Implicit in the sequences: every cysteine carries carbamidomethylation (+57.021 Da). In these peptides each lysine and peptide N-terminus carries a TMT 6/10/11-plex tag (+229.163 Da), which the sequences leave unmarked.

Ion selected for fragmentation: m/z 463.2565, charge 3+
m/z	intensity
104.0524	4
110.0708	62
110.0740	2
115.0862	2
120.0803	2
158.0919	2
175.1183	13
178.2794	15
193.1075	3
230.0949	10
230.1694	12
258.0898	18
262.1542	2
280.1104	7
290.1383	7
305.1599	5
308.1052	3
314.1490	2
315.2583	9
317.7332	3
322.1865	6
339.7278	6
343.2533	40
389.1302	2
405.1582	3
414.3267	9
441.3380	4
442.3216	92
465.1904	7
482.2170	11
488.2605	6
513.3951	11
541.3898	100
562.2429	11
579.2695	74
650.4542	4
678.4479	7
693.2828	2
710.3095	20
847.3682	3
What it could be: {"LVVHMPCFR": 0.99}
PTMs: only the fixed ones
Calculated monoisotopic mass: 1386.7467 Da
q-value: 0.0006
Observed mass: 1386.748 Da
Specificity: one end was not made by the enzyme
Marked peaks: 104.0524 [Imm-M], 110.0708 [Imm-H], 120.0803 [Imm-F], 158.0919 [y1-NH3], 175.1183 [y1], 230.0949 [int. PC-CO], 230.1694 [intact tag], 258.0898 [int. PC], 280.1104 [int. CF-CO], 290.1383 [y4^2], 305.1599 [y2-NH3], 308.1052 [int. CF], 315.2583 [a1], 322.1865 [y2], 339.7278 [b4^2], 343.2533 [b1], 389.1302 [int. MPC], 405.1582 [int. PCF], 414.3267 [a2], 442.3216 [b2], 465.1904 [y3-NH3], 482.2170 [y3], 513.3951 [a3], 541.3898 [b3], 562.2429 [y4-NH3], 579.2695 [y4], 650.4542 [a4], 678.4479 [b4], 693.2828 [y5-NH3], 710.3095 [y5], 847.3682 [y6]

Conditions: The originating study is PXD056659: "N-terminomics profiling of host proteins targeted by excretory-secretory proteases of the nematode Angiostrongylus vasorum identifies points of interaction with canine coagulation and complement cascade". The study's record names Canis lupus familiaris and Angiostrongylus vasorum. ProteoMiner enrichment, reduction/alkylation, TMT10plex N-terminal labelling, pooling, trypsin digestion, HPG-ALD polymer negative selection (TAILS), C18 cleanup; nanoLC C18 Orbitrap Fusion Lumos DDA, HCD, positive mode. Conditions of this sample: material: serum; health: healthy; tmt channels: Angiostrongylus vasorum ESP-treated and PBS control, 5 dogs each; extract: post-polymer N-terminal peptides (TAILS). Proteolysis was carried out with trypsin. Recorded with HCD fragmentation (instrument: Orbitrap Fusion Lumos).